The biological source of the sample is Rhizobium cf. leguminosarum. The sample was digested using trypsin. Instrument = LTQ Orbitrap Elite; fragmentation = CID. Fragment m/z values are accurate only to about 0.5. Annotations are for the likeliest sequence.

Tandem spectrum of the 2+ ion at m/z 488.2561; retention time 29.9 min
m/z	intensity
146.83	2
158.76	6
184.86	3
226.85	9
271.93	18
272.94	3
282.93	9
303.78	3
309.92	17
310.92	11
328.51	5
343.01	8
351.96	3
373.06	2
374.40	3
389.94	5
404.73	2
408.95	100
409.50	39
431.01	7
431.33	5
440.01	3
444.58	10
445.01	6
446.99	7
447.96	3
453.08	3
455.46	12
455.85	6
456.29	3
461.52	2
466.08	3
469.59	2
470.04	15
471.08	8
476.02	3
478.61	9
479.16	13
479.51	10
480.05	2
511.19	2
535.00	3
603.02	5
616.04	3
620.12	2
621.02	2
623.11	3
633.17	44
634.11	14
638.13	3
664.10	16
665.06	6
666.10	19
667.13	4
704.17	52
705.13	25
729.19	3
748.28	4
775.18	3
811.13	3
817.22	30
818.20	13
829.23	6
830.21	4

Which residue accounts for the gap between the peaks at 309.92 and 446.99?
The distance between the peaks is 137.07, which fits the residue mass of histidine (H), 137.06.

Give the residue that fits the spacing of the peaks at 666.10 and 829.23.
Observed 163.13, residue mass 163.06, matched to tyrosine (Y).

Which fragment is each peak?
146.83 is y1 | 309.92 is y2 | 446.99 is y3 | 633.17 is y4 | 704.17 is y5 | 817.22 is y6 | 408.95 is y6(2+) | 444.58 is y7(2+) | 271.93 is b3 | 343.01 is b4 | 666.10 is b6 | 829.23 is b7 | 811.13 is b7-H2O | 638.13 is a6 | 479.16 is p-H2O(2+) | 447.96 is y3 M+1 | 634.11 is y4 M+1 | 667.13 is b6 M+1 | 705.13 is y5 M+1 | 818.20 is y6 M+1 | 830.21 is b7 M+1

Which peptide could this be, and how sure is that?
SALAWHYK, very strong

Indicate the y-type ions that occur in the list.
y1, y2, y3, y4, y5, y6 and y7.

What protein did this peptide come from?
aspartate transaminase (A4A59_04710, A0A154IBW3, Rhizobium leguminosarum), residues 74 to 81; it is shared, with other genes numbering 18.